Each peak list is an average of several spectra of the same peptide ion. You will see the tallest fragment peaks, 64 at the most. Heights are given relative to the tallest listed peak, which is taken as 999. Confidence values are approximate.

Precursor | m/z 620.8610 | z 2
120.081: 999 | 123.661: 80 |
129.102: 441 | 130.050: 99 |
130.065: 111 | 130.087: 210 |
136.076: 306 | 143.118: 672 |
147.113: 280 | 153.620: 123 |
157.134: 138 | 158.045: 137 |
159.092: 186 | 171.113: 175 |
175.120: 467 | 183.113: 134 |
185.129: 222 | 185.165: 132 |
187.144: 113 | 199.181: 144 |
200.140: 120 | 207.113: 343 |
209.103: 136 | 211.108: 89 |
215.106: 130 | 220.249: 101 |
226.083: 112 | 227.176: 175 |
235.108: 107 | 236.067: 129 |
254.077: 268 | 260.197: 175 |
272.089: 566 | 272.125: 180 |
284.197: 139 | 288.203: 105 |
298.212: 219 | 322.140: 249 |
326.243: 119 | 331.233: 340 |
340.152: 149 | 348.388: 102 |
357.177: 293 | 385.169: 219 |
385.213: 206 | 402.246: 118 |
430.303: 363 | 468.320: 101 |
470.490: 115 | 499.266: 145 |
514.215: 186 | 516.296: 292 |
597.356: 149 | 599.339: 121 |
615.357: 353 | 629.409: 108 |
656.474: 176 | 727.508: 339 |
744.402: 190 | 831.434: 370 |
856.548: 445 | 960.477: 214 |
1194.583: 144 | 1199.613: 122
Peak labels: 129.102 = y1-H2O, 130.050 = a1, 130.087 = y1-NH3, 147.113 = y1, 158.045 = b1, 254.077 = b2-H2O, 260.197 = y2, 272.089 = b2, 284.197 = internal-LVA, 298.212 = internal-ALL, 326.243 = internal-LLV, 331.233 = y3, 357.177 = a3, 385.169 = b3, 430.303 = y4, 514.215 = b4, 656.474 = y6, 727.508 = y7, 856.548 = y8
Match: (fo)-ENLEALLVALK, near certain, 99%
Modifications: formylation on the N-terminus | Calculated monoisotopic mass: 1239.7075 Da | Intensity explained: 36% | Source protein: Large ribosomal subunit protein uL1 (rplA, P0A7L0) | Position in protein: 187-197 | Order taken from the database: none

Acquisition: This one is from Escherichia coli. The spectra were recorded with HCD fragmentation.